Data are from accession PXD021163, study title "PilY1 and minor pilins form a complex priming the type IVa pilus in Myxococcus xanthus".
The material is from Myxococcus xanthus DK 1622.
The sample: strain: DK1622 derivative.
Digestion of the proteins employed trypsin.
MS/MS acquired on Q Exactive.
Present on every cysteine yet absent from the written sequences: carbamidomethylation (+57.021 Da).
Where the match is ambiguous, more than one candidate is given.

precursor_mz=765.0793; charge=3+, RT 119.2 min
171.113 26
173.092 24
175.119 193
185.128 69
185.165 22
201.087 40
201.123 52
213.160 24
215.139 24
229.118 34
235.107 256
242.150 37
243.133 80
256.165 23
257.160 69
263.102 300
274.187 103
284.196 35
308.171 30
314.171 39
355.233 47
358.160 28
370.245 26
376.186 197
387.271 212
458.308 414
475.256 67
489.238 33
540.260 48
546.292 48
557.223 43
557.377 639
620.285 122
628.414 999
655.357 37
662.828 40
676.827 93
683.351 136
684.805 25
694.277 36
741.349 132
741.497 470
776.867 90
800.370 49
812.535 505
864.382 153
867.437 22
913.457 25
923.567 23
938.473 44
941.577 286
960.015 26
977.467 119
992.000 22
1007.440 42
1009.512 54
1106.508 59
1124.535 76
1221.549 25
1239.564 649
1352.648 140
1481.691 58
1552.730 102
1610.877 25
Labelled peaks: 175.119 (y1); 274.187 (y2); 387.271 (y3); 458.308 (y4); 557.377 (y5); 628.414 (y6); 741.497 (y7); 812.535 (y8); 941.577 (y9); 1610.877 (y16); 263.102 (b2); 376.186 (b3); 475.256 (b4); 546.292 (b5); 683.351 (b6); 867.437 (b8); 938.473 (b9); 1009.512 (b10); 1124.535 (b11); 1239.564 (b12); 620.285 (b12^2+); 1352.648 (b13); 676.827 (b13^2+); 1481.691 (b14); 741.349 (b14^2+); 1552.730 (b15); 776.867 (b15^2+); 257.160 (y2-NH3); 370.245 (y3-NH3); 923.567 (y9-H2O); 1221.549 (b12-H2O); 235.107 (a2); 655.357 (a6); 171.113 (int(VA)); 173.092 (int(EA-CO)); 185.128 (int(AL)); 185.165 (int(IV-CO)); 201.087 (int(EA)); 201.123 (int(DL-CO)); 213.160 (int(IV)); 215.139 (int(LE-CO)); 229.118 (int(DL)); 242.150 (int(AVA)); 243.133 (int(LE)); 256.165 (int(ALA)); 284.196 (int(IVA)); 308.171 (int(VAH)); 314.171 (int(LEA)); 355.233 (int(ALAV)); 358.160 (int(DLE)); 557.223 (int(PSAADD))
Potential peptides:
- DFIVAHPSAADDLEALAVAIVR [confident]
Molecular formula: C103H165N27O32 | Monoisotopic mass: 2292.2114 Da | Backbone bonds with an ion: 19 of 21 | Protein match: L-glutamate gamma-semialdehyde dehydrogenase (pruA, Q1CZZ5) | Location: 298-319 | Protein's organism: Myxococcus xanthus | Neutral mass: 2292.216 Da | Order not fixed by the main ion series: D1-F2, P7-S8